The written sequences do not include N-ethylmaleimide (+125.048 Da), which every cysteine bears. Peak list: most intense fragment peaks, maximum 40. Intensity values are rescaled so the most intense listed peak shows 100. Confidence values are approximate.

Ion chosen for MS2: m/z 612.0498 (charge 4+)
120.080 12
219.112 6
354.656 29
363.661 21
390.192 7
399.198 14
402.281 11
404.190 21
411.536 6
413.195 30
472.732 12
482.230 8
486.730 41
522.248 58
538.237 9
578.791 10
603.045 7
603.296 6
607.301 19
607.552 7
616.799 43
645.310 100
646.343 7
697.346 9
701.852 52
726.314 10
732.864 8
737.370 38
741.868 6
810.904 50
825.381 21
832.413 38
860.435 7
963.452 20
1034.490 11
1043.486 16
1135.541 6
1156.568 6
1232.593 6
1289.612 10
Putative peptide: DREHSTVFAIGPTAMGEEDVRK (confidence 0.99)
Modified residues: none
Error: -2.2 ppm
Matched intensity: 93%
Measured neutral mass: 2444.170 Da
Stretches of unproven order: D1-H4, S5-T6, G16-D19, V20-K22
Identified fragments: 402.28 y3 +VRK, 832.41 y7, 963.45 y8 +M, 482.23 y8^2, 1034.49 y9 +A, 1135.54 y10 +T, 1232.59 y11 +P, 616.80 y11^2, 411.54 y11^3, 1289.61 y12 +G, 645.31 y12^2, 701.85 y13^2 +I, 737.37 y14^2 +A, 810.90 y15^2 +F, 860.44 y16^2 +V, 538.24 b4, 726.31 b6 +ST, 363.66 b6^2, 825.38 b7 +V, 413.20 b7^2, 486.73 b8^2 +F, 1043.49 b9 +A, 522.25 b9^2, 1156.57 b10 +I, 578.79 b10^2, 607.30 b11^2 +G, 741.87 b14^2 +PTA, 354.66 b6-H2O^2, 404.19 b7-H2O^2, 697.35 b13-H2O^2, 732.86 b14-H2O^2, 607.55 precursor-H2O^4, 219.11 int. FA, 120.08 F immonium

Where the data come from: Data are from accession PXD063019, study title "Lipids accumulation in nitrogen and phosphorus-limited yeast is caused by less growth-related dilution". The study covers Yarrowia lipolytica and Rhodotorula toruloides. Experimental condition: strain: IFO0880; material: cells; method: label-free data-dependent acquisition, Orbitrap Fusion Lumos. Proteolytic enzyme: trypsin. The method of fragmentation was HCD.